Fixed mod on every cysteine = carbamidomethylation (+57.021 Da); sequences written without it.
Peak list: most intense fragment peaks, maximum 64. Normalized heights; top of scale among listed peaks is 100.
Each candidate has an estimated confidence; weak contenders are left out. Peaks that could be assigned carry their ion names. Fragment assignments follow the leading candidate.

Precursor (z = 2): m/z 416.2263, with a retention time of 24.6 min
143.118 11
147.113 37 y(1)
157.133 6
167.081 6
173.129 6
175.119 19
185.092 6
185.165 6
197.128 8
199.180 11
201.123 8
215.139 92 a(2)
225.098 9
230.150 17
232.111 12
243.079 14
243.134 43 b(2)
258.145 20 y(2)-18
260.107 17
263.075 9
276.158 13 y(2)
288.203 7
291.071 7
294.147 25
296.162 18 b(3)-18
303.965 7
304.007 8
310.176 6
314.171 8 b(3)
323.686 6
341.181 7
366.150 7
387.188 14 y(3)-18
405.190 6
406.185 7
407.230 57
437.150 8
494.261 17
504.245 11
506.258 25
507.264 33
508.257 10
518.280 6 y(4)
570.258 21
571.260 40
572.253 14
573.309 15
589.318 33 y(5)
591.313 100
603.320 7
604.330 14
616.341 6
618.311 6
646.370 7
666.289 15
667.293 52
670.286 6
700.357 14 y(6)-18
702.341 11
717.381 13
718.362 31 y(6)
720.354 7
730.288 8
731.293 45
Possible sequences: {"LEALEEK": 0.55, "IEALEEK": 0.25, "IEAIEEK": 0.15}

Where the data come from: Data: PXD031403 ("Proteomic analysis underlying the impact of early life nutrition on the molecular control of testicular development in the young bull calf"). Source organism: Bos taurus. Conditions of this sample: material: testes parenchyma. Protease for the digest: trypsin. Fragmentation: HCD; instrument: Q Exactive.